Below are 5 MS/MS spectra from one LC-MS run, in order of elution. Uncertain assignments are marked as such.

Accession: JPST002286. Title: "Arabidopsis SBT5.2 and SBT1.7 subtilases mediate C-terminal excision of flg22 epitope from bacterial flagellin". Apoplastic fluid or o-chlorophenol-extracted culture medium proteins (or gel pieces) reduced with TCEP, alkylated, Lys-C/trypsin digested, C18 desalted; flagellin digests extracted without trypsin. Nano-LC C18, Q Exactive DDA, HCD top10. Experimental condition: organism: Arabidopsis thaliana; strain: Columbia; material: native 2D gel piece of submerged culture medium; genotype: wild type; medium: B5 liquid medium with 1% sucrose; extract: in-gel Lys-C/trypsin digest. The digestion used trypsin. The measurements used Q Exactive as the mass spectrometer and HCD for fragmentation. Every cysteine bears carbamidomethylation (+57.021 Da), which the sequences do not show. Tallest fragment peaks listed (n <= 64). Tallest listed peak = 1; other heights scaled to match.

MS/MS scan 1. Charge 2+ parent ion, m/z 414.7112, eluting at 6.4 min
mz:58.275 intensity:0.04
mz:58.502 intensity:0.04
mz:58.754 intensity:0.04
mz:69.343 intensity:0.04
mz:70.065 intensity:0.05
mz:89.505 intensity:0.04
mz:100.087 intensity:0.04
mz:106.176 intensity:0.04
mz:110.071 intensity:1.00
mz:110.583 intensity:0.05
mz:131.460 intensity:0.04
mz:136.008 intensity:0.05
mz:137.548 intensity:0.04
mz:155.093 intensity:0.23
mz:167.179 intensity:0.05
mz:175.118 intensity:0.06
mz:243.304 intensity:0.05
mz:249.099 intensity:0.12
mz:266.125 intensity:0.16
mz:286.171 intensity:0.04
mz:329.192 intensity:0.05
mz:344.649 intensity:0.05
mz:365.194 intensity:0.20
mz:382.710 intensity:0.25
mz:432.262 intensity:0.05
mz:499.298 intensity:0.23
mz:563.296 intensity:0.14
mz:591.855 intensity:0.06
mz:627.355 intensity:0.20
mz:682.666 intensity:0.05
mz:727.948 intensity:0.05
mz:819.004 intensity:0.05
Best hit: HQAVAM[Oxidation]R
Estimated probability: 0.80
Other candidates: something unlisted, probability 0.20
Fragment ions:
mz:58.275 intensity:0.04 ann:unassigned
mz:58.502 intensity:0.04 ann:unassigned
mz:58.754 intensity:0.04 ann:unassigned
mz:69.343 intensity:0.04 ann:unassigned
mz:70.065 intensity:0.05 ann:unassigned
mz:89.505 intensity:0.04 ann:unassigned
mz:100.087 intensity:0.04 ann:unassigned
mz:106.176 intensity:0.04 ann:unassigned
mz:110.071 intensity:1.00 ann:H immonium
mz:110.583 intensity:0.05 ann:unassigned
mz:131.460 intensity:0.04 ann:unassigned
mz:136.008 intensity:0.05 ann:unassigned
mz:137.548 intensity:0.04 ann:unassigned
mz:155.093 intensity:0.23 ann:unassigned
mz:167.179 intensity:0.05 ann:unassigned
mz:175.118 intensity:0.06 ann:y1
mz:243.304 intensity:0.05 ann:unassigned
mz:249.099 intensity:0.12 ann:b2-NH3
mz:266.125 intensity:0.16 ann:b2
mz:286.171 intensity:0.04 ann:unassigned
mz:329.192 intensity:0.05 ann:y3-CH4SO
mz:344.649 intensity:0.05 ann:unassigned
mz:365.194 intensity:0.20 ann:unassigned
mz:382.710 intensity:0.25 ann:prec-CH4SO++
mz:432.262 intensity:0.05 ann:unassigned
mz:499.298 intensity:0.23 ann:y5-CH4SO
mz:563.296 intensity:0.14 ann:y5
mz:591.855 intensity:0.06 ann:unassigned
mz:627.355 intensity:0.20 ann:y6-CH4SO
mz:682.666 intensity:0.05 ann:unassigned
mz:727.948 intensity:0.05 ann:unassigned
mz:819.004 intensity:0.05 ann:unassigned

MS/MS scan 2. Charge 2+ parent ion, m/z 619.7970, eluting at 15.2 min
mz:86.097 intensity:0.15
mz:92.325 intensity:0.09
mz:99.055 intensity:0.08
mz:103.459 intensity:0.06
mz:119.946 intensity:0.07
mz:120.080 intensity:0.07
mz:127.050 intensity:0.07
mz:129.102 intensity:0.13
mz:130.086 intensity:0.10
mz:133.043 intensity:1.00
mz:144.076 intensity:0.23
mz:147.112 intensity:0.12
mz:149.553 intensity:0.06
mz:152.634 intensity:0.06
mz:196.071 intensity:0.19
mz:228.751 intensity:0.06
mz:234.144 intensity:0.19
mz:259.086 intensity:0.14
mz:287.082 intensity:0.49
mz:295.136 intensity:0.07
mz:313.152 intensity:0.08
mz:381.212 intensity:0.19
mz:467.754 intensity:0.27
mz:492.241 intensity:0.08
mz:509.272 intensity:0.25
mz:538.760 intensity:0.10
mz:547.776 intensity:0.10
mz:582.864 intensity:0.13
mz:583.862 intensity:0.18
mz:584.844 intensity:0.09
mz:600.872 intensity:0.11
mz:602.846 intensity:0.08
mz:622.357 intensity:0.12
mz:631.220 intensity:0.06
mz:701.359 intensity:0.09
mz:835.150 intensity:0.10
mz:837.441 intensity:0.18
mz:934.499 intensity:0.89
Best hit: GSCPSQIQFSK
Estimated probability: 0.99
Fragment ions:
mz:86.097 intensity:0.15 ann:L/I immonium
mz:92.325 intensity:0.09 ann:unassigned
mz:99.055 intensity:0.08 ann:unassigned
mz:103.459 intensity:0.06 ann:unassigned
mz:119.946 intensity:0.07 ann:unassigned
mz:120.080 intensity:0.07 ann:F immonium
mz:127.050 intensity:0.07 ann:b2-H2O
mz:129.102 intensity:0.13 ann:y1-H2O
mz:130.086 intensity:0.10 ann:y1-NH3
mz:133.043 intensity:1.00 ann:C(cam) immonium
mz:144.076 intensity:0.23 ann:unassigned
mz:147.112 intensity:0.12 ann:y1
mz:149.553 intensity:0.06 ann:unassigned
mz:152.634 intensity:0.06 ann:unassigned
mz:196.071 intensity:0.19 ann:unassigned
mz:228.751 intensity:0.06 ann:unassigned
mz:234.144 intensity:0.19 ann:y2
mz:259.086 intensity:0.14 ann:unassigned
mz:287.082 intensity:0.49 ann:b3-H2O
mz:295.136 intensity:0.07 ann:unassigned
mz:313.152 intensity:0.08 ann:internal-PSQ
mz:381.212 intensity:0.19 ann:y3
mz:467.754 intensity:0.27 ann:y8++
mz:492.241 intensity:0.08 ann:y4-NH3
mz:509.272 intensity:0.25 ann:y4
mz:538.760 intensity:0.10 ann:y9-H2O++
mz:547.776 intensity:0.10 ann:unassigned
mz:582.864 intensity:0.13 ann:unassigned
mz:583.862 intensity:0.18 ann:unassigned
mz:584.844 intensity:0.09 ann:unassigned
mz:600.872 intensity:0.11 ann:unassigned
mz:602.846 intensity:0.08 ann:unassigned
mz:622.357 intensity:0.12 ann:y5
mz:631.220 intensity:0.06 ann:unassigned
mz:701.359 intensity:0.09 ann:internal-PSQIQF
mz:835.150 intensity:0.10 ann:unassigned
mz:837.441 intensity:0.18 ann:y7
mz:934.499 intensity:0.89 ann:y8

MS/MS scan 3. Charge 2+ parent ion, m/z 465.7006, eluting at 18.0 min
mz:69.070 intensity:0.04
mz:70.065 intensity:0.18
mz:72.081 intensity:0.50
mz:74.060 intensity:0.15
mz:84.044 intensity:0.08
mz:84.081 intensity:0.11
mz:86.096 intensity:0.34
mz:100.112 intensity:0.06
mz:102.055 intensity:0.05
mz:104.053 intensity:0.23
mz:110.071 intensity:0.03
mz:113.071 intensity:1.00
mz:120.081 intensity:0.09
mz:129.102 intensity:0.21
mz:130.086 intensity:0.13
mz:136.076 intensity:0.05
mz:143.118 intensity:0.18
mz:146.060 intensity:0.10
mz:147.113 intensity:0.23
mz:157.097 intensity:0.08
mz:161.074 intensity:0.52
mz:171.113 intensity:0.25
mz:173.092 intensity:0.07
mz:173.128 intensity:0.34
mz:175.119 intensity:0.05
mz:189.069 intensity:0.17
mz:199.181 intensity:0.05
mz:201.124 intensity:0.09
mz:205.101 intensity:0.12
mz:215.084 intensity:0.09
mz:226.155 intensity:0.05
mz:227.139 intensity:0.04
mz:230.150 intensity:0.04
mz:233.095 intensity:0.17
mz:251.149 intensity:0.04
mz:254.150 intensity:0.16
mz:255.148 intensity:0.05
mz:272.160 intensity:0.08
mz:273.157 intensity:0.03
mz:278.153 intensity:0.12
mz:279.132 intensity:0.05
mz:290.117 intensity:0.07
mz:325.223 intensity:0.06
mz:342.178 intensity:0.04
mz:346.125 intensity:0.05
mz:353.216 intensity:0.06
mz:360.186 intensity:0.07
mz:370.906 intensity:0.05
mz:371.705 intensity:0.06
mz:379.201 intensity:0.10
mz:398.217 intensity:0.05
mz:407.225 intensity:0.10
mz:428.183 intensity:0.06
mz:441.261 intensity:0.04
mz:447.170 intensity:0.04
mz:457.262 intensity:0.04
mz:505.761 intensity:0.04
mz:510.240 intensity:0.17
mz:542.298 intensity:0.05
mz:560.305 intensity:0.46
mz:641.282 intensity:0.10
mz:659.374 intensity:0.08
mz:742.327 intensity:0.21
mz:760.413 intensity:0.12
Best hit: GMTMMTMK
Estimated probability: 0.99
Fragment ions:
mz:69.070 intensity:0.04 ann:unassigned
mz:70.065 intensity:0.18 ann:unassigned
mz:72.081 intensity:0.50 ann:unassigned
mz:74.060 intensity:0.15 ann:T immonium
mz:84.044 intensity:0.08 ann:unassigned
mz:84.081 intensity:0.11 ann:K-NH3 immonium
mz:86.096 intensity:0.34 ann:unassigned
mz:100.112 intensity:0.06 ann:unassigned
mz:102.055 intensity:0.05 ann:unassigned
mz:104.053 intensity:0.23 ann:M immonium
mz:110.071 intensity:0.03 ann:unassigned
mz:113.071 intensity:1.00 ann:unassigned
mz:120.081 intensity:0.09 ann:unassigned
mz:129.102 intensity:0.21 ann:y1-H2O
mz:130.086 intensity:0.13 ann:y1-NH3
mz:136.076 intensity:0.05 ann:unassigned
mz:143.118 intensity:0.18 ann:unassigned
mz:146.060 intensity:0.10 ann:unassigned
mz:147.113 intensity:0.23 ann:y1
mz:157.097 intensity:0.08 ann:unassigned
mz:161.074 intensity:0.52 ann:a2
mz:171.113 intensity:0.25 ann:unassigned
mz:173.092 intensity:0.07 ann:unassigned
mz:173.128 intensity:0.34 ann:unassigned
mz:175.119 intensity:0.05 ann:unassigned
mz:189.069 intensity:0.17 ann:b2
mz:199.181 intensity:0.05 ann:unassigned
mz:201.124 intensity:0.09 ann:unassigned
mz:205.101 intensity:0.12 ann:unassigned
mz:215.084 intensity:0.09 ann:unassigned
mz:226.155 intensity:0.05 ann:unassigned
mz:227.139 intensity:0.04 ann:unassigned
mz:230.150 intensity:0.04 ann:unassigned
mz:233.095 intensity:0.17 ann:unassigned
mz:251.149 intensity:0.04 ann:unassigned
mz:254.150 intensity:0.16 ann:unassigned
mz:255.148 intensity:0.05 ann:unassigned
mz:272.160 intensity:0.08 ann:unassigned
mz:273.157 intensity:0.03 ann:unassigned
mz:278.153 intensity:0.12 ann:y2
mz:279.132 intensity:0.05 ann:unassigned
mz:290.117 intensity:0.07 ann:b3
mz:325.223 intensity:0.06 ann:unassigned
mz:342.178 intensity:0.04 ann:unassigned
mz:346.125 intensity:0.05 ann:unassigned
mz:353.216 intensity:0.06 ann:unassigned
mz:360.186 intensity:0.07 ann:unassigned
mz:370.906 intensity:0.05 ann:unassigned
mz:371.705 intensity:0.06 ann:unassigned
mz:379.201 intensity:0.10 ann:y3
mz:398.217 intensity:0.05 ann:unassigned
mz:407.225 intensity:0.10 ann:unassigned
mz:428.183 intensity:0.06 ann:y7-H2O++
mz:441.261 intensity:0.04 ann:unassigned
mz:447.170 intensity:0.04 ann:unassigned
mz:457.262 intensity:0.04 ann:unassigned
mz:505.761 intensity:0.04 ann:unassigned
mz:510.240 intensity:0.17 ann:y4
mz:542.298 intensity:0.05 ann:unassigned
mz:560.305 intensity:0.46 ann:unassigned
mz:641.282 intensity:0.10 ann:y5
mz:659.374 intensity:0.08 ann:unassigned
mz:742.327 intensity:0.21 ann:y6
mz:760.413 intensity:0.12 ann:unassigned

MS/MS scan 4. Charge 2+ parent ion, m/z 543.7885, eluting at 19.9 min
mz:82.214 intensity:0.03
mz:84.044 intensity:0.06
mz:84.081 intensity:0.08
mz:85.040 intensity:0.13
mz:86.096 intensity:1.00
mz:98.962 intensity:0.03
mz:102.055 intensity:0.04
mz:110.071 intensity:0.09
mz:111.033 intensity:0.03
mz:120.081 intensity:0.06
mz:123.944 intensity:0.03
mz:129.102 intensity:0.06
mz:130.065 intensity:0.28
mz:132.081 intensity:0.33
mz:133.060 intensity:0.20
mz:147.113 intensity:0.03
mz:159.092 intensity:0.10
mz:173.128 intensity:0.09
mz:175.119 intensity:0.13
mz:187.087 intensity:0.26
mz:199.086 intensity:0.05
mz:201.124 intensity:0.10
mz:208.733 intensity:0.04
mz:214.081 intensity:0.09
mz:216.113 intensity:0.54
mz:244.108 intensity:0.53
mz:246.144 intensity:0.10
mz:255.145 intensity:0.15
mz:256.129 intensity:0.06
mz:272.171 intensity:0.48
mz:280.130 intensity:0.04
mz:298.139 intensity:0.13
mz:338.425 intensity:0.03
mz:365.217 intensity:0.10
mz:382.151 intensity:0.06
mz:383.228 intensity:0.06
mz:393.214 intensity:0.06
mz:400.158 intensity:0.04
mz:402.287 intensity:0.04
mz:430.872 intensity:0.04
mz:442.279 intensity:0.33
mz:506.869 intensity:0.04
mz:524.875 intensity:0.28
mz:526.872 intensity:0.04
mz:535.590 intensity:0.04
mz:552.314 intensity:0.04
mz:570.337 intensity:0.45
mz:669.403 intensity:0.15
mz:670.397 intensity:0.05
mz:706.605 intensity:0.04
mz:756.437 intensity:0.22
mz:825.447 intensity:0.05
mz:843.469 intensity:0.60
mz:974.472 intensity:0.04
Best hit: GWSSVQGIPR
Estimated probability: 0.99
Fragment ions:
mz:82.214 intensity:0.03 ann:unassigned
mz:84.044 intensity:0.06 ann:Q-NH3 immonium
mz:84.081 intensity:0.08 ann:unassigned
mz:85.040 intensity:0.13 ann:unassigned
mz:86.096 intensity:1.00 ann:L/I immonium
mz:98.962 intensity:0.03 ann:unassigned
mz:102.055 intensity:0.04 ann:unassigned
mz:110.071 intensity:0.09 ann:unassigned
mz:111.033 intensity:0.03 ann:unassigned
mz:120.081 intensity:0.06 ann:unassigned
mz:123.944 intensity:0.03 ann:unassigned
mz:129.102 intensity:0.06 ann:unassigned
mz:130.065 intensity:0.28 ann:unassigned
mz:132.081 intensity:0.33 ann:unassigned
mz:133.060 intensity:0.20 ann:unassigned
mz:147.113 intensity:0.03 ann:unassigned
mz:159.092 intensity:0.10 ann:W immonium
mz:173.128 intensity:0.09 ann:unassigned
mz:175.119 intensity:0.13 ann:y1
mz:187.087 intensity:0.26 ann:unassigned
mz:199.086 intensity:0.05 ann:unassigned
mz:201.124 intensity:0.10 ann:unassigned
mz:208.733 intensity:0.04 ann:unassigned
mz:214.081 intensity:0.09 ann:unassigned
mz:216.113 intensity:0.54 ann:a2
mz:244.108 intensity:0.53 ann:b2
mz:246.144 intensity:0.10 ann:unassigned
mz:255.145 intensity:0.15 ann:y2-NH3
mz:256.129 intensity:0.06 ann:unassigned
mz:272.171 intensity:0.48 ann:y2
mz:280.130 intensity:0.04 ann:unassigned
mz:298.139 intensity:0.13 ann:unassigned
mz:338.425 intensity:0.03 ann:unassigned
mz:365.217 intensity:0.10 ann:unassigned
mz:382.151 intensity:0.06 ann:unassigned
mz:383.228 intensity:0.06 ann:unassigned
mz:393.214 intensity:0.06 ann:unassigned
mz:400.158 intensity:0.04 ann:b4-H2O
mz:402.287 intensity:0.04 ann:unassigned
mz:430.872 intensity:0.04 ann:unassigned
mz:442.279 intensity:0.33 ann:y4
mz:506.869 intensity:0.04 ann:unassigned
mz:524.875 intensity:0.28 ann:unassigned
mz:526.872 intensity:0.04 ann:unassigned
mz:535.590 intensity:0.04 ann:unassigned
mz:552.314 intensity:0.04 ann:unassigned
mz:570.337 intensity:0.45 ann:y5
mz:669.403 intensity:0.15 ann:y6
mz:670.397 intensity:0.05 ann:unassigned
mz:706.605 intensity:0.04 ann:unassigned
mz:756.437 intensity:0.22 ann:y7
mz:825.447 intensity:0.05 ann:unassigned
mz:843.469 intensity:0.60 ann:y8
mz:974.472 intensity:0.04 ann:unassigned

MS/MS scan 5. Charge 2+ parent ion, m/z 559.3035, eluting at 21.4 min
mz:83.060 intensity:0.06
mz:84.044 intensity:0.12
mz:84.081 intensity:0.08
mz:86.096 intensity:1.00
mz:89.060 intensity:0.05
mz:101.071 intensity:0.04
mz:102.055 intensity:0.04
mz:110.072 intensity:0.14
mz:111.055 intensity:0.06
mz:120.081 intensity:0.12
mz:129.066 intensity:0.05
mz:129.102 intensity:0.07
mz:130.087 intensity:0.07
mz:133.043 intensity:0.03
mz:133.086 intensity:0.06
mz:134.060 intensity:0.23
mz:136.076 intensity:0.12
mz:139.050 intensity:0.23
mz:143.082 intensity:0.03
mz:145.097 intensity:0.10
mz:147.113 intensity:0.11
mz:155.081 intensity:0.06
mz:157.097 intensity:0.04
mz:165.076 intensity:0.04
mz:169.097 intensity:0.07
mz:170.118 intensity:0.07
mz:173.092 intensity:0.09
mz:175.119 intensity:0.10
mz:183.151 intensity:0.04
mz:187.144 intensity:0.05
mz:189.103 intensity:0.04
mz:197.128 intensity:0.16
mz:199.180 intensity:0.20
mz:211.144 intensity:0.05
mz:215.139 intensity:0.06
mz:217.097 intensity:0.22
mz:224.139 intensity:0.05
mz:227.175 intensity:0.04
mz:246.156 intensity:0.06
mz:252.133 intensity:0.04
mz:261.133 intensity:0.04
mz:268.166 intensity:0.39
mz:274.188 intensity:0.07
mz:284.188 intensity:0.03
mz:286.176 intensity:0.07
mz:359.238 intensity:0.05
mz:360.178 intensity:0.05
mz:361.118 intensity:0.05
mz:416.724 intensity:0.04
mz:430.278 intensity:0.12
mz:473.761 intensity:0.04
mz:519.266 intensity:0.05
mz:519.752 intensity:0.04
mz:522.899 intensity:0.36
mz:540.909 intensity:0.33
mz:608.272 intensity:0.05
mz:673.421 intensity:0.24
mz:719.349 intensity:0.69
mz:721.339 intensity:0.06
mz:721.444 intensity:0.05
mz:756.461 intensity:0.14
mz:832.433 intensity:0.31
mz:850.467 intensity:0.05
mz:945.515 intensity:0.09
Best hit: ATLICEAIAR
Estimated probability: 0.99
Fragment ions:
mz:83.060 intensity:0.06 ann:unassigned
mz:84.044 intensity:0.12 ann:E-H2O immonium
mz:84.081 intensity:0.08 ann:unassigned
mz:86.096 intensity:1.00 ann:L/I immonium
mz:89.060 intensity:0.05 ann:unassigned
mz:101.071 intensity:0.04 ann:unassigned
mz:102.055 intensity:0.04 ann:E immonium
mz:110.072 intensity:0.14 ann:unassigned
mz:111.055 intensity:0.06 ann:unassigned
mz:120.081 intensity:0.12 ann:unassigned
mz:129.066 intensity:0.05 ann:unassigned
mz:129.102 intensity:0.07 ann:unassigned
mz:130.087 intensity:0.07 ann:unassigned
mz:133.043 intensity:0.03 ann:C(cam) immonium
mz:133.086 intensity:0.06 ann:unassigned
mz:134.060 intensity:0.23 ann:unassigned
mz:136.076 intensity:0.12 ann:unassigned
mz:139.050 intensity:0.23 ann:unassigned
mz:143.082 intensity:0.03 ann:unassigned
mz:145.097 intensity:0.10 ann:a2
mz:147.113 intensity:0.11 ann:unassigned
mz:155.081 intensity:0.06 ann:b2-H2O
mz:157.097 intensity:0.04 ann:unassigned
mz:165.076 intensity:0.04 ann:unassigned
mz:169.097 intensity:0.07 ann:unassigned
mz:170.118 intensity:0.07 ann:unassigned
mz:173.092 intensity:0.09 ann:b2
mz:175.119 intensity:0.10 ann:y1
mz:183.151 intensity:0.04 ann:unassigned
mz:187.144 intensity:0.05 ann:internal-TL-CO
mz:189.103 intensity:0.04 ann:unassigned
mz:197.128 intensity:0.16 ann:internal-TL-H2O
mz:199.180 intensity:0.20 ann:internal-LI-CO
mz:211.144 intensity:0.05 ann:unassigned
mz:215.139 intensity:0.06 ann:internal-TL
mz:217.097 intensity:0.22 ann:unassigned
mz:224.139 intensity:0.05 ann:unassigned
mz:227.175 intensity:0.04 ann:internal-LI
mz:246.156 intensity:0.06 ann:y2
mz:252.133 intensity:0.04 ann:unassigned
mz:261.133 intensity:0.04 ann:unassigned
mz:268.166 intensity:0.39 ann:b3-H2O
mz:274.188 intensity:0.07 ann:unassigned
mz:284.188 intensity:0.03 ann:unassigned
mz:286.176 intensity:0.07 ann:b3
mz:359.238 intensity:0.05 ann:y3
mz:360.178 intensity:0.05 ann:y6++
mz:361.118 intensity:0.05 ann:internal-CEA
mz:416.724 intensity:0.04 ann:y7++
mz:430.278 intensity:0.12 ann:y4
mz:473.761 intensity:0.04 ann:unassigned
mz:519.266 intensity:0.05 ann:unassigned
mz:519.752 intensity:0.04 ann:unassigned
mz:522.899 intensity:0.36 ann:unassigned
mz:540.909 intensity:0.33 ann:unassigned
mz:608.272 intensity:0.05 ann:unassigned
mz:673.421 intensity:0.24 ann:unassigned
mz:719.349 intensity:0.69 ann:y6
mz:721.339 intensity:0.06 ann:unassigned
mz:721.444 intensity:0.05 ann:unassigned
mz:756.461 intensity:0.14 ann:unassigned
mz:832.433 intensity:0.31 ann:y7
mz:850.467 intensity:0.05 ann:unassigned
mz:945.515 intensity:0.09 ann:y8